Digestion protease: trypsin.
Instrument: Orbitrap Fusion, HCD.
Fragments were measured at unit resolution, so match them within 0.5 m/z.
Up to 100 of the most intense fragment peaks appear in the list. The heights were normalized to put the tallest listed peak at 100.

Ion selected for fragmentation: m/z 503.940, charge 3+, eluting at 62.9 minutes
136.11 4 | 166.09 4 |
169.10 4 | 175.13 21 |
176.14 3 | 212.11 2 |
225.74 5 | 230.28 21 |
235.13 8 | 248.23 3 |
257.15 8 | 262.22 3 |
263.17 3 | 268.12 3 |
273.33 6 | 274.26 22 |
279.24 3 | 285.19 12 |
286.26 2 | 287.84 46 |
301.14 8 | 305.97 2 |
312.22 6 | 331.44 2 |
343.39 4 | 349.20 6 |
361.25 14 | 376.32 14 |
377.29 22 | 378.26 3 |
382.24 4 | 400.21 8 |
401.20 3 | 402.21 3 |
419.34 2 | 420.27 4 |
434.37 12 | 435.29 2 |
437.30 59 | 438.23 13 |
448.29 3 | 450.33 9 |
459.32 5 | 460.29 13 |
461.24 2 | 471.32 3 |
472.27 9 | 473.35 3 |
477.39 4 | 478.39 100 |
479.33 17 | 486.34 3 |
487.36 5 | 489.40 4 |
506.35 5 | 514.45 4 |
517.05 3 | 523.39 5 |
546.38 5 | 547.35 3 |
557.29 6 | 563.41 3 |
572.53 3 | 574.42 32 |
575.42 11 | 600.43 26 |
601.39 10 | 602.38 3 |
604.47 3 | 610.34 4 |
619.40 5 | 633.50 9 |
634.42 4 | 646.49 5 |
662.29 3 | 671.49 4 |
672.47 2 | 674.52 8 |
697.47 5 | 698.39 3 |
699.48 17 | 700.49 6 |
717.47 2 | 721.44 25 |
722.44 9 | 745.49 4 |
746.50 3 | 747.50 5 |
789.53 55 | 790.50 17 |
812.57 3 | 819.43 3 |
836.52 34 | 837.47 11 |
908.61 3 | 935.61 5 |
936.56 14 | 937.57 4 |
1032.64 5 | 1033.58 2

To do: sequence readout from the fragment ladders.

The 3+ precursor ion, m/z 503.940, has neutral mass 1508.798 Da.

y series from the C-terminal end, starting value H2O + H+ (19.018):
y1 175.13: +156.11 = R
y2 274.26: +99.13 = V
y3 437.30: +163.04 = Y
y4 574.42: +137.12 = H
y5 721.44: +147.02 = F
y6 836.52: +115.08 = D
y7 935.61: +99.09 = V
y8 1032.64: +97.03 = P
Final y -> MH+: 477.17 = possibly F + T, or M(+15.99) + T, after taking off the terminal +229.16 (order not shown)

b ions read from the N-terminal end; the starting point is a proton (1.007):
b1 377.29: +376.28 = F with the terminal +229.16
b2 478.39: +101.10 = T
b4 674.52: +196.13 = possibly P + V (order not shown)
b5 789.53: +115.01 = D
b6 936.56: +147.03 = F

The peptide assignment is [+229.1629]-FTPVDFHYVR, for which the calculated mass is 1508.798 Da.

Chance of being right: 0.99
Assigned peaks: imm Y at 136.11, y1 at 175.13, y2 at 274.26, y4²⁺ at 287.84, y5²⁺ at 361.25, b1 at 377.29, b1 13C at 378.26, y3-NH3 at 420.27, y3 at 437.30, y3 13C at 438.23, a2 at 450.33, b2 at 478.39, b2 13C at 479.33, y4 at 574.42, b4 at 674.52, y5 at 721.44, y5 13C at 722.44, b5 at 789.53, b5 13C at 790.50, y6 at 836.52, y6 13C at 837.47, y7 at 935.61, b6 at 936.56, b6 13C at 937.57, y8 at 1032.64, y8 13C at 1033.58